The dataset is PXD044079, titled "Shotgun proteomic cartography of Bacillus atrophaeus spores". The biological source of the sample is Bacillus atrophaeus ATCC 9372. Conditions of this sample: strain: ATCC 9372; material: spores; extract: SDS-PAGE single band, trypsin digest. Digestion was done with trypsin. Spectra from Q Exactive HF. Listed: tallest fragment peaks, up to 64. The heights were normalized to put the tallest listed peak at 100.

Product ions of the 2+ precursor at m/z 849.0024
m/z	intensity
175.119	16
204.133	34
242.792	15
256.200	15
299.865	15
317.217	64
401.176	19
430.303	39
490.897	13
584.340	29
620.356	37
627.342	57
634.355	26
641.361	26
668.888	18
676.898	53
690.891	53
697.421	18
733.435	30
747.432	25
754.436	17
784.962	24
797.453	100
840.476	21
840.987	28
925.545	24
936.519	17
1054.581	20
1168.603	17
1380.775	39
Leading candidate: RDELLGLKENVIIGK, high, 99%
Formula: C75H133N21O23 | Monoisotopic mass: 1695.9883 Da | Precursor mass error: +1.1 ppm | Matched intensity: 59% | Species: Bacillus atrophaeus | Measured neutral mass: 1695.990 Da | Order not fixed by the main ion series: R1-E3, G6-L7, N10-V11, G14-K15
Fragment ions:
204.133  y2+
317.217  y3+
401.176  b3+
430.303  y4+
627.342  b5+
634.355  b11++
690.891  b12++
747.432  b13++
754.436  y7-H2O+
797.453  b7+
840.476  prec-NH3++
925.545  b8+
1054.581  b9+
1380.775  b12+